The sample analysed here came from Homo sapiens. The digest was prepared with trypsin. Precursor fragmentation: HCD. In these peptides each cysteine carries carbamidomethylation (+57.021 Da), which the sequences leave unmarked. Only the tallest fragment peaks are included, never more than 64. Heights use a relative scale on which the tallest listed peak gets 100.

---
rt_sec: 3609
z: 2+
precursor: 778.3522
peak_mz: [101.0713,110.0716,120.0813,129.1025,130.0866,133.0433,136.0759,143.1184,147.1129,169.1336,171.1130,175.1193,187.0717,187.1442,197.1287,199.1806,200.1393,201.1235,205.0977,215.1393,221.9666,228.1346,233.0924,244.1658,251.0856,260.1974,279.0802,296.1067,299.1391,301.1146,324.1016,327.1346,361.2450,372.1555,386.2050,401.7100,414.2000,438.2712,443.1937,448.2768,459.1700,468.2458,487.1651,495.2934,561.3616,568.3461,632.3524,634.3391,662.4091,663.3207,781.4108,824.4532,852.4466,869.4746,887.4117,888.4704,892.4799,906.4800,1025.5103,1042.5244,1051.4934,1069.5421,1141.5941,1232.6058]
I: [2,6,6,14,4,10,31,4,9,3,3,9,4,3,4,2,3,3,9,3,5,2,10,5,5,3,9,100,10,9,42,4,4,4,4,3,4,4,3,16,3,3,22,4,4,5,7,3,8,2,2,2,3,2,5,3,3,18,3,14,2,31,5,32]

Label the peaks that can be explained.
296.1067 = a2 | 324.1016 = b2 | 1232.6058 = y10 | 1069.5421 = y9 | 136.0759 = Imm-Y | 487.1651 = b3 | 906.4800 = y8 | 448.2768 = y4 | 129.1025 = y1-H2O | 133.0433 = a1 | 299.1391 = internal-YY-CO | 147.1129 = y1 | 662.4091 = y6 | 361.2450 = y3 | 561.3616 = y5 | 327.1346 = internal-YY | 130.0866 = y1-NH3 | 197.1287 = internal-TI-H2O | 260.1974 = y2 | 215.1393 = internal-TI | 187.1442 = internal-TI-CO | 459.1700 = a3 | 201.1235 = internal-IS | 888.4704 = y8-H2O

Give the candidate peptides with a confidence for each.
1) CYYYEDTISTIK 99%

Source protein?
Neutrophil cytosol factor 4 (NCF4, Q15080), residues 242 to 253.

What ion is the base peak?
It is a2 at m/z 296.1067: the first 2 residues (CY), charge 1+, minus CO.